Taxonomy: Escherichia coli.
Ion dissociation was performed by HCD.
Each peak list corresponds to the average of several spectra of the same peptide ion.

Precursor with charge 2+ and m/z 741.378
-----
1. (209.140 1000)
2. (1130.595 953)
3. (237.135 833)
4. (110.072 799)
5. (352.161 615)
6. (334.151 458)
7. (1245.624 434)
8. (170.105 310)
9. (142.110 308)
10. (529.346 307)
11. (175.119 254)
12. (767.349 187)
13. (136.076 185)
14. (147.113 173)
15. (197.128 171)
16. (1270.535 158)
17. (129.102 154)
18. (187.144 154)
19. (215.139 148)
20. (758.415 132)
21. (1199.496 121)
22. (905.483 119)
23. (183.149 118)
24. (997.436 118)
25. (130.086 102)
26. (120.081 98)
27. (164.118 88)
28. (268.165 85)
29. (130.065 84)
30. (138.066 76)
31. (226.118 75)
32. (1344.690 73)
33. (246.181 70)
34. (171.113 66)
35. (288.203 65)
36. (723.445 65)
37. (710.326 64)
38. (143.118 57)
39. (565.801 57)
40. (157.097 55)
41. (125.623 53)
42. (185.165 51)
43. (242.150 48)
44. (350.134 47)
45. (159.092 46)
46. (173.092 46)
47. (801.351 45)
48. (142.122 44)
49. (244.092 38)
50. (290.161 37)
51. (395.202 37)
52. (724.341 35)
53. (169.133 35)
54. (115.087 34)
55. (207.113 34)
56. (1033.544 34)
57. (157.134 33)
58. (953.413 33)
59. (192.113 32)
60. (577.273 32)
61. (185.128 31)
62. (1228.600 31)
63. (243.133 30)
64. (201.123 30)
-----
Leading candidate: HVDPQFGGDGALLR
Probability correct: 99%
PTMs: none; Molecular formula: C65H100N20O20; Protein's organism: Escherichia coli; Order not shown by the fragments: G7-D9, G10-L12
Peak identities: 110.07 is H immonium, 120.08 is F immonium, 157.13 is internal AL-CO, 175.12 is y1, 185.13 is internal AL, 209.14 is a2, 226.12 is internal PQ, 237.14 is b2, 242.15 is internal GAL, 244.09 is internal DGA, 288.20 is y2, 334.15 is b3-H2O, 352.16 is b3, 529.35 is y5, 565.80 is y11(2+), 577.27 is b5, 724.34 is b6, 758.42 is y8, 905.48 is y9, 953.41 is b9, 1033.54 is y10, 1130.60 is y11, 1228.60 is y12-NH3, 1245.62 is y12, 1344.69 is y13